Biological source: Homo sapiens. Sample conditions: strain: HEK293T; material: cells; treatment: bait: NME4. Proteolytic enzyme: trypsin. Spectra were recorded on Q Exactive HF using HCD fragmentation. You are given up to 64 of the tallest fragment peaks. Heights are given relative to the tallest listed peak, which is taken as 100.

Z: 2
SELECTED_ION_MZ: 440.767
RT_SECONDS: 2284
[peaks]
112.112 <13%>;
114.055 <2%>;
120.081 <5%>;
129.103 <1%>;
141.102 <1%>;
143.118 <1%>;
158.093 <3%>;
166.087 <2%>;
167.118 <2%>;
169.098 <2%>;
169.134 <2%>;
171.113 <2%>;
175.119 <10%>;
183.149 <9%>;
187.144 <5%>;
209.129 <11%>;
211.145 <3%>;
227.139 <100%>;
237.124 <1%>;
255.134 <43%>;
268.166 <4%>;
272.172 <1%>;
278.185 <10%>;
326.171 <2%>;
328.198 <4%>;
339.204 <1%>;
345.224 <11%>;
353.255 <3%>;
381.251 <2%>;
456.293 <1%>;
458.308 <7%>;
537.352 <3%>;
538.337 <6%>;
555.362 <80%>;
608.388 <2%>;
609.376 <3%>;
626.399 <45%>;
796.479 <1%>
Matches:
1. [+26.0157]-DLAPIGIR: 80%
Identified fragments:
a2: 227.139
y5: 555.362
y6: 626.399
b2: 255.134
y3: 345.224
y5++: 278.185
y1: 175.119
internal PI-CO: 183.149
y4: 458.308
y5-NH3: 538.337
internal PIG: 268.166
y3-NH3: 328.198
y6-NH3: 609.376
internal PI: 211.145
y1-NH3: 158.093
b3: 326.171
a1: 114.055
internal PIGI: 381.251
internal IG: 171.113
internal AP: 169.098
internal IG-CO: 143.118
b2-H2O: 237.124
internal AP-CO: 141.102
internal APIG: 339.204